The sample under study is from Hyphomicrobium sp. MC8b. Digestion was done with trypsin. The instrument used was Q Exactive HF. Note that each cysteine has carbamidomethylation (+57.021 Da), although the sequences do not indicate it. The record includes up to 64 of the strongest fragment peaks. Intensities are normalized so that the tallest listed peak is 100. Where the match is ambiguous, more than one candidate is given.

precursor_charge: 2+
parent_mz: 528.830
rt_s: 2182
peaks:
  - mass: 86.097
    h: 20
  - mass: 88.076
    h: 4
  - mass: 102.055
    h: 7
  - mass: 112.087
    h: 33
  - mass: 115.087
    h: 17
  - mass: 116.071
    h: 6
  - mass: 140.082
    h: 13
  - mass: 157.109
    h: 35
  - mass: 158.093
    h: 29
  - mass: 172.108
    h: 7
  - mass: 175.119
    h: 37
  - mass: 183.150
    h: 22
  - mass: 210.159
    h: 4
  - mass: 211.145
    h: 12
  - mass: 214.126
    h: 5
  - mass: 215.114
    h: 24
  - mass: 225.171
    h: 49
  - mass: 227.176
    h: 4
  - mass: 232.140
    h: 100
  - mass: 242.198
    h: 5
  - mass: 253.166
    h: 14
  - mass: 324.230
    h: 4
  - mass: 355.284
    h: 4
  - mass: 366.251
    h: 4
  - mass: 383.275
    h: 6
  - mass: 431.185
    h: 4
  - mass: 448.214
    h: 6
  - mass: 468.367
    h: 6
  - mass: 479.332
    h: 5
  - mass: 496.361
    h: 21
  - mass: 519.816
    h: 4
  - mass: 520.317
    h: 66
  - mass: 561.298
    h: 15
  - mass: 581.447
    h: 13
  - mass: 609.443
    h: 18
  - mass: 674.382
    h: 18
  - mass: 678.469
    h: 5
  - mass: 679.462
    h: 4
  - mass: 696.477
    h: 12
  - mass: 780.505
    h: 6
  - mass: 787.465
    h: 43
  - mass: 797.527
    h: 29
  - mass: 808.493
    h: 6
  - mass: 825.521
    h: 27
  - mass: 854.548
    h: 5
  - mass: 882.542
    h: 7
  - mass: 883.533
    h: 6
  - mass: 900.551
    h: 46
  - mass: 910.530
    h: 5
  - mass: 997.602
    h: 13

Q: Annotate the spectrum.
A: 86.097 = immonium L/I; 102.055 = immonium E; 112.087 = immonium R-NH3; 157.109 = y1-H2O; 158.093 = y1-NH3; 175.119 = y1; 215.114 = y2-NH3; 227.176 = II internal; 232.140 = y2; 242.198 = a2; 253.166 = b2-NH3; 355.284 = a3; 366.251 = b3-NH3; 383.275 = b3; 431.185 = y4-NH3; 448.214 = y4; 468.367 = a4; 479.332 = b4-NH3; 496.361 = b4; 520.317 = p-NH3(2+); 561.298 = y5; 581.447 = a5; 609.443 = b5; 674.382 = y6; 678.469 = b6-H2O; 696.477 = b6; 787.465 = y7; 797.527 = a7; 808.493 = b7-NH3; 825.521 = b7; 854.548 = a8; 882.542 = b8; 900.551 = y8

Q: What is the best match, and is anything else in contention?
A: {"RIILLSEGR": 0.99}

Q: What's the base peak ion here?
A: The identity of the m/z 232.140 peak is y2: the last 2 residues (GR), charge 1+.

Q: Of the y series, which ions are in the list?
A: y1, y2, y4, y5, y6, y7 and y8.

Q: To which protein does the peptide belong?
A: Adenosylhomocysteinase (ahcY, A0A1I7MV39, Hyphomicrobium facile), residues 372 to 380 (other genes whose proteins hold it: 1).